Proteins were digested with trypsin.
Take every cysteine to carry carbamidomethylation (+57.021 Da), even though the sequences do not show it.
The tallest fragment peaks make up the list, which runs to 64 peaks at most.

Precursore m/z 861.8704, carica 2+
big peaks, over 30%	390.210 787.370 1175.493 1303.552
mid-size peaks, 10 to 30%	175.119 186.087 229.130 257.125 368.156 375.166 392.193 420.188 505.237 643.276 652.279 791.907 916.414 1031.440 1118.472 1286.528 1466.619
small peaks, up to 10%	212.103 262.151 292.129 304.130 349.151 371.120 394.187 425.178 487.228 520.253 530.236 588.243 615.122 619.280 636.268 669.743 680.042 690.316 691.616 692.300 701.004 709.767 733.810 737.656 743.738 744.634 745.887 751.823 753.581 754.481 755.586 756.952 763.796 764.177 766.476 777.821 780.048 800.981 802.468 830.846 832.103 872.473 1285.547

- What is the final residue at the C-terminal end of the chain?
  R, arginine.

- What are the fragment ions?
  - 175.12: y1+ +R
- 262.15: y2+ +S
- 390.21: y4+ +GA
- 505.24: y5+ +N(+0.98)
- 619.28: y6+ +N
- 690.32: y7+ +A
- 787.37: y8+ +P
- 916.41: y9+ +E
- 1031.44: y10+ +D
- 1118.47: y11+ +S
- 1175.49: y12+ +G
- 1303.55: y13+ +Q
- 652.28: y13++
- 1466.62: y14+ +Y
- 733.81: y14++
- 186.09: b3+ +GGA
- 257.13: b4+ +A
- 420.19: b5+ +Y
- 692.30: b8+ +QGS
- 487.23: y5-H2O+
- 1285.55: y13-H2O+
- 1286.53: y13-NH3+
- 643.28: y13-H2O++
- 530.24: b6-H2O+
- 229.13: a4+
- 392.19: a5+
- 292.13: internal YQ
- 349.15: internal YQG

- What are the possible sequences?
  * GGAAYQGSDEPANN(+0.98)GASR (confidence 0.99)

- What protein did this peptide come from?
  AP2 domain transcription factor AP2VIII-7 (AP2VIII7, S8F0Y8), residues 287 to 304.

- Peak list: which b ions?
  b3, b4, b5 and b8.